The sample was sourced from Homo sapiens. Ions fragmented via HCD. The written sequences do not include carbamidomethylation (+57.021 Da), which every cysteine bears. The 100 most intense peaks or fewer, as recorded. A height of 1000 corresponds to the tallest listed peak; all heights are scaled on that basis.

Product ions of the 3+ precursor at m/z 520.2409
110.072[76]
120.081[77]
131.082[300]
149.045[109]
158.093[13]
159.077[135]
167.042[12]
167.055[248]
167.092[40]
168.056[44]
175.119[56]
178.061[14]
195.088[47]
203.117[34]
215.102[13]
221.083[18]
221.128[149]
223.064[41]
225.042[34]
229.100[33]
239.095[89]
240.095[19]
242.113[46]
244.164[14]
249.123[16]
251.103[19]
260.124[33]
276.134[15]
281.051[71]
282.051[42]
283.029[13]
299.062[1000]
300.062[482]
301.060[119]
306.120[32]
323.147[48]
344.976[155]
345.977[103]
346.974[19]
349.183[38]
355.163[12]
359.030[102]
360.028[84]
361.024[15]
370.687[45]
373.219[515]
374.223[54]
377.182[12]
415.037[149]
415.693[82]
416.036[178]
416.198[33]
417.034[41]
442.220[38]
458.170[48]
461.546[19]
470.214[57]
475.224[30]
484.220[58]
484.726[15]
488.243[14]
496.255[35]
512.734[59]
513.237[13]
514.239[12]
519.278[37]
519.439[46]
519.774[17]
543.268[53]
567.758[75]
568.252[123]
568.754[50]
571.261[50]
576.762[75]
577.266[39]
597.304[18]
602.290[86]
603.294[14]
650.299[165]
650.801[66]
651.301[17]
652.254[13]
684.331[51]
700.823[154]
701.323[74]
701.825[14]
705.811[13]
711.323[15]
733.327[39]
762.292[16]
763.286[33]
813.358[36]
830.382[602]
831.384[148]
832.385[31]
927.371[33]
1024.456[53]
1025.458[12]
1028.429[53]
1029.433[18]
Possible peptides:
* SATFQGHPMNDPTR 99%
Formula: C65H99N21O22S | Precursor mass error: +0.9 ppm | Share of listed intensity explained: 50% | Measured neutral mass: 1557.701 Da | Order taken from the database: S1-A2, P12-T13
Identified fragments:
mz,ion
175.12,y_1+
373.22,y_3+
488.24,y_4+
602.29,y_5+
733.33,y_6+
830.38,y_7+
415.69,y_7++
484.22,y_8++
1024.46,y_9+
512.73,y_9++
576.76,y_10++
650.30,y_11++
700.82,y_12++
159.08,b_2+
260.12,b_3+
158.09,y_1-NH3+
813.36,y_7-NH3+
475.22,y_8-H2O++
567.76,y_10-H2O++
568.25,y_10-NH3++
242.11,b_3-H2O+
711.32,b_7-H2O+
470.21,b_9-H2O++
131.08,a_2+
167.09,GH-CO internal
195.09,GH internal
221.13,TF-CO internal
229.10,PM internal
249.12,TF internal
276.13,FQ internal
323.15,QGH internal
377.18,TFQ internal
458.17,PMND internal
110.07,H immonium
120.08,F immonium
374.22,y_3+ isotope
416.20,y_7++ isotope
484.73,y_8++ isotope
513.24,y_9++ isotope
568.75,y_10-NH3++ isotope
577.27,y_10++ isotope
603.29,y_5+ isotope
650.80,y_11++ isotope
651.30,y_11++ 2nd isotope
701.32,y_12++ isotope
701.83,y_12++ 2nd isotope
831.38,y_7+ isotope
832.39,y_7+ 2nd isotope
1025.46,y_9+ isotope